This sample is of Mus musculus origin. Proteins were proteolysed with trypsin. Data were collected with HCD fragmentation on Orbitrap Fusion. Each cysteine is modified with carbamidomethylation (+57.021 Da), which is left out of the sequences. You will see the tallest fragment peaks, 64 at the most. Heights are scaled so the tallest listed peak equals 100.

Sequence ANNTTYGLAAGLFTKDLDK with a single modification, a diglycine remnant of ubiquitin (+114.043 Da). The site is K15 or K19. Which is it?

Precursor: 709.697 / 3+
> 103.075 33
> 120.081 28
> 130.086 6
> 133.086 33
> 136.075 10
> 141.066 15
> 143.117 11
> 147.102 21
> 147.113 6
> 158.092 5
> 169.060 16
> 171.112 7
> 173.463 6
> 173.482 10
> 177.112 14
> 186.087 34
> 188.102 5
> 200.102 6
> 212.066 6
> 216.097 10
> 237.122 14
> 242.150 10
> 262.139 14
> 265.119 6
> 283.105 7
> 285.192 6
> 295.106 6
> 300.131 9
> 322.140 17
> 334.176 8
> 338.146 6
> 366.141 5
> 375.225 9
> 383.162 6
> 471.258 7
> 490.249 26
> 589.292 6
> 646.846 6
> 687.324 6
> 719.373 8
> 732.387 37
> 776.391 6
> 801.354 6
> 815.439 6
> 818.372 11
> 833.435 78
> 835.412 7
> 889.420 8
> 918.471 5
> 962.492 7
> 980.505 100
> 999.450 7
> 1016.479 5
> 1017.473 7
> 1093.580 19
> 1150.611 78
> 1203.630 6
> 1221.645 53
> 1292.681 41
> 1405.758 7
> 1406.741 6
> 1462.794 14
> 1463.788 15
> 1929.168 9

y2 at 262.139, y3 at 375.225 and y4 at 490.249 will fit K15 but will not fit K19. With the modification at K15, the peptide reads ANNTTYGLAAGLFTK(+114.04)DLDK.

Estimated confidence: very strong, 99%
Peak assignments:
y1: 147.113
y2: 262.139
y3: 375.225
y4: 490.249
y5: 732.387
y6: 833.435
y7: 980.505
y8: 1093.580
y9: 1150.611
y10: 1221.645
y11: 1292.681
y11^2: 646.846
y12: 1405.758
y13: 1462.794
b2: 186.087
b3: 300.131
y1-17: 130.086
y7-18: 962.492
y10-18: 1203.630
b2-17: 169.060
b3-17: 283.105
b4-18: 383.162
b8-17: 818.372
b11-18: 1016.479
b11-17: 1017.473
a2: 158.092
internal GL-28: 143.117
internal GL: 171.112
internal NT-28: 188.102
internal AAG: 200.102
internal NT: 216.097
internal TY-28: 237.122
internal GLA: 242.150
internal TY: 265.119
internal TYG: 322.140
internal YGL: 334.176
internal K(+114.04)DL: 471.258
Imm-F: 120.081
Imm-Y: 136.075
y13 M+1: 1463.788